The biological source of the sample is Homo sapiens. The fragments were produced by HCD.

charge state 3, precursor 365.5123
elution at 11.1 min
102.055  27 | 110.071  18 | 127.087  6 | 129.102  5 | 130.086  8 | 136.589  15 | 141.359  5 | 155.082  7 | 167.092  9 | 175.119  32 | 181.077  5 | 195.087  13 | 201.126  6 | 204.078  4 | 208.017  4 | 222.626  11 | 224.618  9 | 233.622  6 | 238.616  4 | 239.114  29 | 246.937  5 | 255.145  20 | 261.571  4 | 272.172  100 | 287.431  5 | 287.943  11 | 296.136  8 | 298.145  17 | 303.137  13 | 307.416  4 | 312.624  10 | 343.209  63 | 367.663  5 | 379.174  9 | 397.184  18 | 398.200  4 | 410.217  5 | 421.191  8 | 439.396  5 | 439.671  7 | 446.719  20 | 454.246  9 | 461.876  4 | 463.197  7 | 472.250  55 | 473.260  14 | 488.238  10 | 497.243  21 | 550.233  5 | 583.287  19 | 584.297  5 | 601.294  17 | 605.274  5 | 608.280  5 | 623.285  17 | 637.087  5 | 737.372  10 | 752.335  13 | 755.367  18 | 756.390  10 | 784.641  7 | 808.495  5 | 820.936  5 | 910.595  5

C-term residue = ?
Arginine, written R.

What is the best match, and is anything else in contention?
TTHGPEEAPR
Probability: 0.99
Next best: none

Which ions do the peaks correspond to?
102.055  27 imm E | 110.071  18 imm H | 127.087  6 internal GP-CO | 129.102  5 ? | 130.086  8 ? | 136.589  15 y2++ | 141.359  5 ? | 155.082  7 internal GP | 167.092  9 internal HG-CO | 175.119  32 y1 | 181.077  5 ? | 195.087  13 internal HG | 201.126  6 ? | 204.078  4 ? | 208.017  4 ? | 222.626  11 ? | 224.618  9 ? | 233.622  6 ? | 238.616  4 b5-H2O++ | 239.114  29 internal TH | 246.937  5 ? | 255.145  20 y2-NH3 | 261.571  4 ? | 272.172  100 y2 | 287.431  5 ? | 287.943  11 ? | 296.136  8 internal THG | 298.145  17 y8+++ | 303.137  13 b6-H2O++ | 307.416  4 ? | 312.624  10 ? | 343.209  63 y3 | 367.663  5 b7-H2O++ | 379.174  9 b4-H2O | 397.184  18 b4 | 398.200  4 ? | 410.217  5 ? | 421.191  8 ? | 439.396  5 ? | 439.671  7 ? | 446.719  20 y8++ | 454.246  9 y4-H2O | 461.876  4 ? | 463.197  7 ? | 472.250  55 y4 | 473.260  14 ? | 488.238  10 y9-H2O++ | 497.243  21 y9++ | 550.233  5 ? | 583.287  19 y5-H2O | 584.297  5 ? | 601.294  17 y5 | 605.274  5 b6-H2O | 608.280  5 ? | 623.285  17 b6 | 637.087  5 ? | 737.372  10 y7-H2O | 752.335  13 b7 | 755.367  18 y7 | 756.390  10 ? | 784.641  7 ? | 808.495  5 ? | 820.936  5 ? | 910.595  5 ?